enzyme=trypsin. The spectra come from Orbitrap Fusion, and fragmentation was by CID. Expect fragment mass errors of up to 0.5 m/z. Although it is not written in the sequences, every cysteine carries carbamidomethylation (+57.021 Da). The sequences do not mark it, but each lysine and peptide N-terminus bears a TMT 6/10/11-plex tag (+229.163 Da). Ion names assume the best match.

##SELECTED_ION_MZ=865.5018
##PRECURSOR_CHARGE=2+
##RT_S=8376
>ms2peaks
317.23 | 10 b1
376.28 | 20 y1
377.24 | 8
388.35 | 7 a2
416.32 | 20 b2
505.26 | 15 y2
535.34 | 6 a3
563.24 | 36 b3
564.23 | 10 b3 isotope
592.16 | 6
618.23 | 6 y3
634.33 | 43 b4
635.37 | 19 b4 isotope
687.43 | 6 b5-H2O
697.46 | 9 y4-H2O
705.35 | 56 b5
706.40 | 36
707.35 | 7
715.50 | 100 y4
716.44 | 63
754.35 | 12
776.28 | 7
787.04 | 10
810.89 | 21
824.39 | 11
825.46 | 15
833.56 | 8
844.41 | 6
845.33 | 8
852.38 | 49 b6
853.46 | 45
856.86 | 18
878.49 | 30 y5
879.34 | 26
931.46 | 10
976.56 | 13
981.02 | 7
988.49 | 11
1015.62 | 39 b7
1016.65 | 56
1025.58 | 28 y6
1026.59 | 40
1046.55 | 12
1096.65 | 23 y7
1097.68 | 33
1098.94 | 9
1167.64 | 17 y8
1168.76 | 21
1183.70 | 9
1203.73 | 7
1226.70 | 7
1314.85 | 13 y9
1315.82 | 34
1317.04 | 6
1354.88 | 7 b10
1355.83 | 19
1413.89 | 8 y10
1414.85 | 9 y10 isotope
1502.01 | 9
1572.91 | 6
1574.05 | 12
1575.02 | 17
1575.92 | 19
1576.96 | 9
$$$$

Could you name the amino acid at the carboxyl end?
K, that is, lysine.

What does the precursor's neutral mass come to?
1728.989 Da. Working: subtract the proton mass 1.00728 from the m/z, then multiply by 2.

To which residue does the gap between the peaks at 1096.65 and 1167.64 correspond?
For a gap of 70.99, the match is alanine (A), with residue mass 71.04.

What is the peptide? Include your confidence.
SVFAAFYPLEK [0.99]

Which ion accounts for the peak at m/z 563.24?
The ion b3 accounts for m/z 563.24: the first 3 residues (SVF), charge 1+.